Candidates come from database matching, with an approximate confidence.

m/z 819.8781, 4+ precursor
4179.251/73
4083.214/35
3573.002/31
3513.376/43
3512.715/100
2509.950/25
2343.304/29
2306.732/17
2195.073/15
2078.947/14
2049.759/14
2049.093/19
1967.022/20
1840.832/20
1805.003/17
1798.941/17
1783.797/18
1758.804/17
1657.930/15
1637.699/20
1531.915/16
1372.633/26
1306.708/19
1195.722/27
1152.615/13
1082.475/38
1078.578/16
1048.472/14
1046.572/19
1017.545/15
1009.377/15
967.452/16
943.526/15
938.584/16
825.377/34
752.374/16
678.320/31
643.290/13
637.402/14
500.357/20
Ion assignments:
  678.320 y5
  825.377 y6 +F
  967.452 y8 +AA
  1082.475 y9 +D
  1372.633 b11
  1783.797 b14 +WPQ
  1840.832 b15 +G
  1048.472 b18(2+) +PSA
  2078.947 b18-NH3
Best candidate: DGWH(+57.02)SWPIAHQWPQGPSAVDAAFSWEEK
Est. probability: 0.10
Runners-up: DGWHSWPIAH(+57.02)QWPQGPSAVDAAFSWEEK, probability 0.10; (+57.02)-DGWHSWPIAHQWPQGPSAVDAAFSWEEK, probability 0.05; D(+57.02)GWHSWPIAHQWPQGPSAVDAAFSWEEK, probability 0.05
Neutral mass: 3275.483 Da

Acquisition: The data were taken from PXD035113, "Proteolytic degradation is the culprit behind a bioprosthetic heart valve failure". Taxon: Homo sapiens. The peptides come from proteins digested with trypsin. Data acquired on maXis.